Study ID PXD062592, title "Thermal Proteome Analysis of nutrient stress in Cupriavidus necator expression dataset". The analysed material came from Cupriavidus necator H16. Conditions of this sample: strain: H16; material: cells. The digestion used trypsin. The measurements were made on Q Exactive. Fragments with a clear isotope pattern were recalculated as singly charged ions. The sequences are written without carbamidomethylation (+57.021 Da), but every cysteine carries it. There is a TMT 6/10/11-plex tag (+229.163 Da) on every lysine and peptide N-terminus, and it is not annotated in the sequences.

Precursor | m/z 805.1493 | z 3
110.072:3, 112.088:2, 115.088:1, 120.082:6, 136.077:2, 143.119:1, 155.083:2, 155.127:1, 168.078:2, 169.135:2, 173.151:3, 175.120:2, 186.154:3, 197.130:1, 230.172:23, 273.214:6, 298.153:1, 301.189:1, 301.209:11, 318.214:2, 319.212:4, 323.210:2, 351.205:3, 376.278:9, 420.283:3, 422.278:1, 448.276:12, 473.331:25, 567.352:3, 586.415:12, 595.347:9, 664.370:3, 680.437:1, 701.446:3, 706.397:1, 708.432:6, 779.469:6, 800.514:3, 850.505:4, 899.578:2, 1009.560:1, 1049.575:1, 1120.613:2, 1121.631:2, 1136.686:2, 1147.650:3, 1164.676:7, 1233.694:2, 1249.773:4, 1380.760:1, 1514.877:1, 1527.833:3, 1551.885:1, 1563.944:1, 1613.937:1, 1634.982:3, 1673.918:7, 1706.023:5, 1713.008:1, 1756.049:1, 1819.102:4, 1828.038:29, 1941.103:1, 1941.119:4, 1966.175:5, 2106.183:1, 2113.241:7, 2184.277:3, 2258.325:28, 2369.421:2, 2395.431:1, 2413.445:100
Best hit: AFFIAATGRPGPVVVDIPK
How sure: 99%
Modifications: only the fixed ones
Elemental formula: C109[13C]8H187N25[15N]2O27
Calculated monoisotopic mass: 2412.4299 Da
Precursor mass error: -1.6 ppm
Bonds covered: 13 of 18
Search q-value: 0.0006
Precursor neutral mass: 2412.426 Da
What each peak is:
  112.088 imm(R-NH3)
  120.082 imm(F)
  155.083 internal PG
  169.135 internal PV-CO
  197.130 internal PV
  230.172 cleaved tag
  273.214 a1
  301.209 b1
  351.205 internal PGPV
  376.278 y1
  420.283 a2
  448.276 b2
  473.331 y2
  567.352 a3
  586.415 y3
  595.347 b3
  680.437 a4
  701.446 y4
  708.432 b4
  779.469 b5
  800.514 y5
  850.505 b6
  899.578 y6
  1136.686 a9
  1147.650 b9-NH3
  1164.676 b9
  1249.773 y10
  1514.877 b13
  1563.944 y13
  1613.937 b14
  1634.982 y14
  1706.023 y15
  1713.008 b15
  1819.102 y16
  1828.038 b16
  1941.119 b17
  1966.175 y17
  2113.241 y18
  2413.445 precursor